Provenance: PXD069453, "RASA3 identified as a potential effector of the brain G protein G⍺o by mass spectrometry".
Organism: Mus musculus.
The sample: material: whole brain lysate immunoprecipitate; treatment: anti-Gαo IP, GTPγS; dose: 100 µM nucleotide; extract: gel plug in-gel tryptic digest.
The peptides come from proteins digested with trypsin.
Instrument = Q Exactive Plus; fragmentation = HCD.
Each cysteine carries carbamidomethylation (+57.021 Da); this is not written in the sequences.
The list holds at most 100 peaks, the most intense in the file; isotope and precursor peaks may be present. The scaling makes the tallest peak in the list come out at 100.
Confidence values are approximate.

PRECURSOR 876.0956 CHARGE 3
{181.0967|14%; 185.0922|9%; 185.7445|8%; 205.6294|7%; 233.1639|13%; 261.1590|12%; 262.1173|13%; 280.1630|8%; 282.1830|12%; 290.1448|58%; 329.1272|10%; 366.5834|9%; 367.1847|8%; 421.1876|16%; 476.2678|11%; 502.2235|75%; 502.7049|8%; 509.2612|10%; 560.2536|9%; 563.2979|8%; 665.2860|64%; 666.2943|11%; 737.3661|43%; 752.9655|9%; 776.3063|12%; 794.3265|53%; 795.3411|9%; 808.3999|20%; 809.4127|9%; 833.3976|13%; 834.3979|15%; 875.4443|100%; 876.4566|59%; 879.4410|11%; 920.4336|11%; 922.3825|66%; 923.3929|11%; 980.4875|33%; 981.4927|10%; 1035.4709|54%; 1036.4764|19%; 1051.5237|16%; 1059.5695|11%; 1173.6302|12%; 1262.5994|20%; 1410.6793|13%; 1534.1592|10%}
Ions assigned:
  290.1448 y(2) +DR
  502.2235 y(4) +PD
  665.2860 y(5) +Y
  794.3265 y(6) +E
  922.3825 y(7) +Q
  1035.4709 y(8) +L
  1262.5994 y(10) +NL
  261.1590 b(2) +FL
  421.1876 b(3) +C
  833.3976 b(7)
  920.4336 b(8) +S
  233.1639 a(2)
  185.0922 SP internal
  262.1173 FN internal
  329.1272 CPA internal
  666.2943 y(5) iso1
  923.3929 y(7) iso1
  1036.4764 y(8) iso1
Leading candidate: FLCPAIMSPSLFNLLQEYPDDR
Probability correct: 0.99
Not ruled out: none found
PTMs: only the fixed ones | Calculated mass: 2625.2607 Da | Cleavages seen: 11 of 21 | Organism: Mus musculus